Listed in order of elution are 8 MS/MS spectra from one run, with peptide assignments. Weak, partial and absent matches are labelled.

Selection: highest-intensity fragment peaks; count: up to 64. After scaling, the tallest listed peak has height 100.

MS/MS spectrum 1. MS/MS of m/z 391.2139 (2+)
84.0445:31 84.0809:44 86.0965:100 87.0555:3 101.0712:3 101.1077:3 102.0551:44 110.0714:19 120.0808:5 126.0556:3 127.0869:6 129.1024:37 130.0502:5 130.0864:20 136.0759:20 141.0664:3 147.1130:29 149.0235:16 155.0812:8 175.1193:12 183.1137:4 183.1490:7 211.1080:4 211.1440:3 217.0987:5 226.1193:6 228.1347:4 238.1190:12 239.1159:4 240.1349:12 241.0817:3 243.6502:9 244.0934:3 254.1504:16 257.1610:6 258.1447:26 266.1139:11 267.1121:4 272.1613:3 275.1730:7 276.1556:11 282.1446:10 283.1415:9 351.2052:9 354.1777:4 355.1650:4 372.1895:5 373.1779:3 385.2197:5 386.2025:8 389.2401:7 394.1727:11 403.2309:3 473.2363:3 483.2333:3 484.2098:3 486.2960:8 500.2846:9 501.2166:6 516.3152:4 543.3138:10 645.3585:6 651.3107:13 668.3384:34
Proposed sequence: LN[Ammonia-loss]APQQK
ID confidence: low
Identified fragments: 86.0965 (L/I immonium), 84.0809 (K-NH3 immonium), 129.1024 (y1-H2O), 668.3384 (y6), 84.0445 (Q-NH3 immonium), 147.1130 (y1), 258.1447 (y2-NH3), 130.0864 (y1-NH3), 254.1504 (a3), 651.3107 (y6-NH3), 394.1727 (int. N[Ammonia-loss]APQ), 266.1139 (int. N[Ammonia-loss]AP), 282.1446 (b3), 500.2846 (y4), 386.2025 (y3-NH3), 275.1730 (y2), 257.1610 (y2-H2O), 385.2197 (y3-H2O), 183.1137 (a2), 354.1777 (int. PQQ), 211.1080 (b2), 101.1077 (K immonium), 101.0712 (Q immonium), 403.2309 (y3)

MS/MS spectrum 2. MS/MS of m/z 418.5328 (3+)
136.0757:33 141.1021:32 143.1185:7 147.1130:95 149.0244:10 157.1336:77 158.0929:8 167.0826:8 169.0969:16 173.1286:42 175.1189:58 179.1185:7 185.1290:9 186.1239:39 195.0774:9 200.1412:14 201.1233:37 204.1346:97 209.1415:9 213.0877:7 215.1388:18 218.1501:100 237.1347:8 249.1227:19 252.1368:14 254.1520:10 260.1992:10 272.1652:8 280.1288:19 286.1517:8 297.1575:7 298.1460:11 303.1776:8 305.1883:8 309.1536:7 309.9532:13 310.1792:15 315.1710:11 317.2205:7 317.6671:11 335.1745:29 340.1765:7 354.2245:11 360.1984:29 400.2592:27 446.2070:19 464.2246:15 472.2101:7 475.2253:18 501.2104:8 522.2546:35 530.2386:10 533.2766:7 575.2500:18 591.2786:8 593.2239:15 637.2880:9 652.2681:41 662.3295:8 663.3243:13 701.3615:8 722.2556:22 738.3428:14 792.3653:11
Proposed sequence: FEK[Carbamidomethyl]EAQEMGK
ID confidence: very low
Other candidates: [Carbamidomethyl]-FEKEAQEMGK (very low)
The site of the modification is ambiguous.
Identified fragments (first sequence): 204.1346 (y2), 147.1130 (y1), 186.1239 (y2-H2O), 335.1745 (y3), 249.1227 (a2), 446.2070 (y4-H2O), 575.2500 (y5-NH3), 464.2246 (y4), 663.3243 (y6), 792.3653 (y7), 591.2786 (b4)

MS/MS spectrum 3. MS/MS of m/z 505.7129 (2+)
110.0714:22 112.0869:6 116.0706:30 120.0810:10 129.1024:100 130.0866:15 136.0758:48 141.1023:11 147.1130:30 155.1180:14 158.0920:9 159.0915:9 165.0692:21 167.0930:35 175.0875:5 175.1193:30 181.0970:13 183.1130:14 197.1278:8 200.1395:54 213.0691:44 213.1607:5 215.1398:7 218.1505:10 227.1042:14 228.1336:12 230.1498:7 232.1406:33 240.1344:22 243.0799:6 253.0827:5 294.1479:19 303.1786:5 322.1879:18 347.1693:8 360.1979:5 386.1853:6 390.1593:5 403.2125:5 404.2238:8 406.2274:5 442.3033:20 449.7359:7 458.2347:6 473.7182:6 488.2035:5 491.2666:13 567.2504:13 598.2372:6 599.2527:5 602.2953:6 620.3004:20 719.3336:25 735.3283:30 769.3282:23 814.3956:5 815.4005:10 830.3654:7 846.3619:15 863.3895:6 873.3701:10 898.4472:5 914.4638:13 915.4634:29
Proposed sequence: M[Oxidation]QDESTQR
ID confidence: fairly high
Identified fragments: 175.1193 (y1), 735.3283 (y6), 620.3004 (y5), 846.3619 (y7-NH3), 158.0920 (y1-NH3), 404.2238 (y3), 473.7182 (p-CH4SO 2+), 112.0869 (R-NH3 immonium), 602.2953 (y5-H2O), 863.3895 (y7), 303.1786 (y2)

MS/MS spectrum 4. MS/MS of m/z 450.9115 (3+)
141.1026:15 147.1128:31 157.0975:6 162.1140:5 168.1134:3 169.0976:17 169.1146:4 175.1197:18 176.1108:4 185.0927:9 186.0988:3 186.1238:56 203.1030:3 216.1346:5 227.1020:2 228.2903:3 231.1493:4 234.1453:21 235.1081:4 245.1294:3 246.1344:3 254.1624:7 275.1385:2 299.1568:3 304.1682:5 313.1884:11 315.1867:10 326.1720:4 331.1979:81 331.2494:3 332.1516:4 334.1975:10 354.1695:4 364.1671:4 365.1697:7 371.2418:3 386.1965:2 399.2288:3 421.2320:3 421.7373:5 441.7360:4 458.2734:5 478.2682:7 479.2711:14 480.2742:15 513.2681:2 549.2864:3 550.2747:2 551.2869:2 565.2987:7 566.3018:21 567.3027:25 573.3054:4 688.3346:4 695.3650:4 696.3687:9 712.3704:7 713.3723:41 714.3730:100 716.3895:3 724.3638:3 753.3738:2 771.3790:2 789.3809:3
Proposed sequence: RPPPITDDSPVR at M+1
ID confidence: high
Identified fragments: 186.1238 (y3 2+), 175.1197 (y1), 254.1624 (b2), 458.2734 (y4), 176.1108 (b3 2+), 688.3346 (y6), 573.3054 (y5), 789.3809 (y7), 371.2418 (y3)

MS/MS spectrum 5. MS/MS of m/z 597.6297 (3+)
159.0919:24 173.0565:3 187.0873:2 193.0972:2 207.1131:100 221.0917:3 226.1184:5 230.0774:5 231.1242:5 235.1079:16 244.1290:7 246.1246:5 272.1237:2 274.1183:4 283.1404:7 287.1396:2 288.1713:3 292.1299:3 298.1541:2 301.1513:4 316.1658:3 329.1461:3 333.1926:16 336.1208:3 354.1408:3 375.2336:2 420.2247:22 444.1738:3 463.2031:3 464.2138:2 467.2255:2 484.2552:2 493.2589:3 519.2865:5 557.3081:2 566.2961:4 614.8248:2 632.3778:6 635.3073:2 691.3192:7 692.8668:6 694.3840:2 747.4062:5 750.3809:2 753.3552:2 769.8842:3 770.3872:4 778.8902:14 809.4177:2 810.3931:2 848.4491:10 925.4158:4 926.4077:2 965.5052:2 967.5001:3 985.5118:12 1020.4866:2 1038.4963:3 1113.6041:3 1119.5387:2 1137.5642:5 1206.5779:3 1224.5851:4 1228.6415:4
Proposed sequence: AYGDGVDKHTDLVSWK
ID confidence: high
Identified fragments: 207.1131 (a2), 159.0919 (W immonium), 420.2247 (y3), 333.1926 (y2), 235.1079 (b2), 778.8902 (y14 2+), 985.5118 (y8), 848.4491 (y7), 244.1290 (int. DK), 632.3778 (y5), 692.8668 (y12 2+), 230.0774 (int. GDG), 747.4062 (y6), 1228.6415 (y10), 770.3872 (y14-H2O 2+ iso1), 925.4158 (b9-H2O), 274.1183 (b3-H2O), 316.1658 (y2-NH3), 769.8842 (y14-H2O 2+), 221.0917 (int. YG), 336.1208 (int. YGD), 967.5001 (y8-H2O), 173.0565 (int. GD), 1113.6041 (y9), 329.1461 (int. GDGV), 354.1408 (int. HTD), 292.1299 (b3), 493.2589 (y8 2+), 193.0972 (int. YG-CO), 272.1237 (int. DGV), 484.2552 (y8-H2O 2+), 926.4077 (b9-NH3), 467.2255 (int. HTDL), 614.8248 (y10 2+), 750.3809 (y13 2+), 557.3081 (y9 2+)

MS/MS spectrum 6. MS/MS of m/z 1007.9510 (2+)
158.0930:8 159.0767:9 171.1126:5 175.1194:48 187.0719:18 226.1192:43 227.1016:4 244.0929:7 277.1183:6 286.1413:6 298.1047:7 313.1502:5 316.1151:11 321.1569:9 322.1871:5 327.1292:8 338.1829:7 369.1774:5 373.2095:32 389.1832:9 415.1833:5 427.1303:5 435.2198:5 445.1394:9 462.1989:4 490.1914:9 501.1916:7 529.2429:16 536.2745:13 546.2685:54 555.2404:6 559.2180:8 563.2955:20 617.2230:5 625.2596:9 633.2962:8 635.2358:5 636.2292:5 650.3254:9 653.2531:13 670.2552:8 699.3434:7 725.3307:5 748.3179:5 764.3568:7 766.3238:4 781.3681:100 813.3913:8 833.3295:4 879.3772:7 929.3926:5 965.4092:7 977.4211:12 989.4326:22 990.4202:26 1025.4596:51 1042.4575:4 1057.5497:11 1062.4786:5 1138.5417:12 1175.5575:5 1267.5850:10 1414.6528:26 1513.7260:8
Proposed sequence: GEEN[Deamidated]AVFEIPDNYYPEK
ID confidence: fairly high
Identified fragments: 1025.4596 (y8), 373.2095 (y3), 1414.6528 (y11), 187.0719 (b2), 536.2745 (y4), 1138.5417 (y9), 316.1151 (b3), 1267.5850 (y10), 490.1914 (int. PDNY), 159.0767 (a2), 327.1292 (int. PDN), 1513.7260 (y12), 298.1047 (b3-H2O), 699.3434 (y5), 286.1413 (int. N[Deamidated]AV), 415.1833 (int. EN[Deamidated]AV), 748.3179 (b7)

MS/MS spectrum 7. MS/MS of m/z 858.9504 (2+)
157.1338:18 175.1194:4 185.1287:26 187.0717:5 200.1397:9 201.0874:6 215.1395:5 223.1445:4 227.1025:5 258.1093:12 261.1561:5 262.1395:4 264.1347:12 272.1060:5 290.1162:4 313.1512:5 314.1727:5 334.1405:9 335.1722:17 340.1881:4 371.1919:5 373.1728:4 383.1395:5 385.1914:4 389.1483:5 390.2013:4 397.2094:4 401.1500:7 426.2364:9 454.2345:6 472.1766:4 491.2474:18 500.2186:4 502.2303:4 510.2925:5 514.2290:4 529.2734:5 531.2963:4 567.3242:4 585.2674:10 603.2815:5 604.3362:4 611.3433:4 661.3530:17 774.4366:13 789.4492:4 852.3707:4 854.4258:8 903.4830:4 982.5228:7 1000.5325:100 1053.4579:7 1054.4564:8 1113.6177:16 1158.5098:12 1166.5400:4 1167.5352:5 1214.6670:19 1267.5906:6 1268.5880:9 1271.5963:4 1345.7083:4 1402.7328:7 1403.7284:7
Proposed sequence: IAEGMTLPELGLTQDK at M+1
ID confidence: high
Identified fragments: 1000.5325 (y9), 185.1287 (b2), 1214.6670 (y11), 491.2474 (y4), 157.1338 (a2), 661.3530 (y6), 1113.6177 (y10), 774.4366 (y7), 258.1093 (int. AEG), 585.2674 (b6-H2O), 1403.7284 (y13 iso1), 1402.7328 (y13), 982.5228 (y9-H2O), 201.0874 (int. AE), 371.1919 (b4), 603.2815 (b6), 187.0717 (int. EG), 272.1060 (int. GMT-H2O), 215.1395 (int. TL), 314.1727 (b3), 389.1483 (int. AEGM), 510.2925 (int. PELGL), 227.1025 (int. PE), 340.1881 (int. LPE), 604.3362 (y5), 290.1162 (int. GMT), 502.2303 (b5), 390.2013 (y3), 262.1395 (y2), 611.3433 (int. PELGLT), 373.1728 (y3-NH3), 1345.7083 (y12), 903.4830 (y8), 397.2094 (int. PELG)

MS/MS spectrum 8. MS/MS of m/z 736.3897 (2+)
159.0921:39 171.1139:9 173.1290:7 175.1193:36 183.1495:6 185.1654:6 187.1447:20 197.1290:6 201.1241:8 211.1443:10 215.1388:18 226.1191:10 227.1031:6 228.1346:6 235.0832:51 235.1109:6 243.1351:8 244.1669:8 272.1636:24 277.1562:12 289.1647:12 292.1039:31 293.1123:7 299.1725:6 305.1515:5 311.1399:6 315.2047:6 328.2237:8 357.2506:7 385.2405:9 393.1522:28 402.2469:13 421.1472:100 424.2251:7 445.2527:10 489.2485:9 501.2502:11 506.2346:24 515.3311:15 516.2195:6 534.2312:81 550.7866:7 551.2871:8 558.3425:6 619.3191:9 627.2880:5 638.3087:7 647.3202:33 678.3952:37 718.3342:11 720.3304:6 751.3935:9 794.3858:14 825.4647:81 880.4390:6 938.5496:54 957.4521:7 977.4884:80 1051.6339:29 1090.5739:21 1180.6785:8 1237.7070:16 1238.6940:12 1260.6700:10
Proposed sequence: HN[Ammonia-loss]GELLFYIINR
ID confidence: medium
Identified fragments: 421.1472 (b4), 534.2312 (b5), 825.4647 (y6), 938.5496 (y7), 235.0832 (b2), 678.3952 (y5), 175.1193 (y1), 647.3202 (b6), 292.1039 (b3), 1051.6339 (y8), 393.1522 (a4), 506.2346 (a5), 215.1388 (int. EL-CO), 1237.7070 (y10), 515.3311 (y4), 794.3858 (b7), 402.2469 (y3), 289.1647 (y2), 277.1562 (int. YI), 619.3191 (a6), 243.1351 (int. EL), 1180.6785 (y9), 424.2251 (int. LFY), 957.4521 (b8), 516.2195 (b5-H2O), 311.1399 (int. FY), 228.1346 (int. IN)

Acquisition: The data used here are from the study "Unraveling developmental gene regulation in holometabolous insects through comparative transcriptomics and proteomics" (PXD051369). Sample species: Bombyx mori. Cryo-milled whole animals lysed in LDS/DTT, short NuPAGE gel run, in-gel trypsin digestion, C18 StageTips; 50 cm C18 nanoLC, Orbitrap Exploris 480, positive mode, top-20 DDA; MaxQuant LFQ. The sample: material: whole animal; time: egg, freshly laid (white); stage: egg. Proteins were proteolysed with trypsin. The spectra come from Orbitrap Exploris 480, and fragmentation was by HCD.